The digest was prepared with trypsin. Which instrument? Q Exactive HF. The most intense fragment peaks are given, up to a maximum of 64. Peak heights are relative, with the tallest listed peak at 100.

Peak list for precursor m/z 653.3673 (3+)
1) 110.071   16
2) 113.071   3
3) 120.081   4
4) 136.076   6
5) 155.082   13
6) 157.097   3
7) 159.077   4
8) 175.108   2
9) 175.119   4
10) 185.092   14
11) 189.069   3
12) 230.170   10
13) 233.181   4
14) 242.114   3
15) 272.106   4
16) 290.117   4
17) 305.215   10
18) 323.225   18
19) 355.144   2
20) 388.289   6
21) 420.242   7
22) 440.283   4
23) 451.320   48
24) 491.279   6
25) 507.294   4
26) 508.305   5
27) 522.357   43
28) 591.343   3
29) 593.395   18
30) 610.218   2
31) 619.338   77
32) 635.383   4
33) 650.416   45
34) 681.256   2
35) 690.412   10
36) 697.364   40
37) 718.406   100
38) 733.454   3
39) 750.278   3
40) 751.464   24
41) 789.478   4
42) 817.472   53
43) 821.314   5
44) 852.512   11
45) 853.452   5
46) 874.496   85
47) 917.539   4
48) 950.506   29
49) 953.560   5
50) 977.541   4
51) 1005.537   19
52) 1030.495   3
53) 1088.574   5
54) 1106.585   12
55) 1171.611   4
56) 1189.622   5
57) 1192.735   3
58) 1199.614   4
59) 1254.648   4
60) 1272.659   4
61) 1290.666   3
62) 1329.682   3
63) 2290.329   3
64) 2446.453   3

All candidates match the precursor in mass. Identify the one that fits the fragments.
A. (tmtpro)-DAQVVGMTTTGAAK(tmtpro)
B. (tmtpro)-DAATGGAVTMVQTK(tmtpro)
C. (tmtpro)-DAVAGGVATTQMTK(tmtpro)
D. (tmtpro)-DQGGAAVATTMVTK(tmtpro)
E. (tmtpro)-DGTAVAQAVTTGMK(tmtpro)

Answer: A ((tmtpro)-DAQVVGMTTTGAAK(tmtpro)). Match counts for b and y ions: 15 for A, 4 for B, 6 for C, 2 for D and 2 for E.

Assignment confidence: 0.99
Annotation: b4+ at 718.406, b6+ at 874.496, b3+ at 619.338, b5+ at 817.472, y1+ at 451.320, y4+ at 650.416, y2+ at 522.357, y5+ at 751.464, b7+ at 1005.537, y3+ at 593.395, b8+ at 1106.585, y6+ at 852.512, intact tag at 305.215, a4+ at 690.412, b1+ at 420.242, b2+ at 491.279, y7+ at 953.560, b8-H2O+ at 1088.574, b9-H2O+ at 1189.622, GMT-H2O internal at 272.106, a5+ at 789.478, a7+ at 977.541, TG internal at 159.077, GMT internal at 290.117, b10-H2O+ at 1290.666, a3+ at 591.343, VG internal at 157.097, y5-H2O+ at 733.454, GM internal at 189.069